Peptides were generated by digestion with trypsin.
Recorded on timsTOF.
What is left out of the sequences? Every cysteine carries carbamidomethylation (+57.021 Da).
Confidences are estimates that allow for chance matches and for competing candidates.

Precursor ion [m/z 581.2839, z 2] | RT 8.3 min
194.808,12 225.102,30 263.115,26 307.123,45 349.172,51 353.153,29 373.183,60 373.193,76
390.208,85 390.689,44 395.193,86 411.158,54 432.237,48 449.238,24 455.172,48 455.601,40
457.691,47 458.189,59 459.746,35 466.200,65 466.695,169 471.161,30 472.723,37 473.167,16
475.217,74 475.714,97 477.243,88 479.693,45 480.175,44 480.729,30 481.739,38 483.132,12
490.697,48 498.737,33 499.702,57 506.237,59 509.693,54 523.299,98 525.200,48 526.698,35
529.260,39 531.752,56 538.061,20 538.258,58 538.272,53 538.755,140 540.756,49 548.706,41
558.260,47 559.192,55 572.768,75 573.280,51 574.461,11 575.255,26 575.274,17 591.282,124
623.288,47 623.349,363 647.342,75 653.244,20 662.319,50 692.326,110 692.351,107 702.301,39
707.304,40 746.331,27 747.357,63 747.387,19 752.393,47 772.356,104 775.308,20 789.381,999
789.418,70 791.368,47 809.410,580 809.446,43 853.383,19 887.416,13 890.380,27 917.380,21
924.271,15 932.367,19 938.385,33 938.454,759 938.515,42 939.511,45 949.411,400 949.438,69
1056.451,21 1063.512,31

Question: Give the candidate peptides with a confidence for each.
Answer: VLCPTNSSQR
Match probability: 99%

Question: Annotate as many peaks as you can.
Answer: y3 at 390.21, y4 at 477.24, y5 at 591.28, y6 at 692.33, y7 at 789.38, y7^2 at 395.19, y8 at 949.41, y8^2 at 475.22, y9^2 at 531.75, b3 at 373.19, b7 at 772.36, y3-NH3 at 373.18, y5-H2O at 573.28, y8-H2O^2 at 466.20, y8-NH3^2 at 466.70, parent-NH3^2 at 572.77
Likely co-fragmented peptide: SHEGETAYIR, charge 2, m/z 581.78; its peaks: b4 at 411.16, y5 at 623.35, y6 at 752.39, y7 at 809.41, y8 at 938.45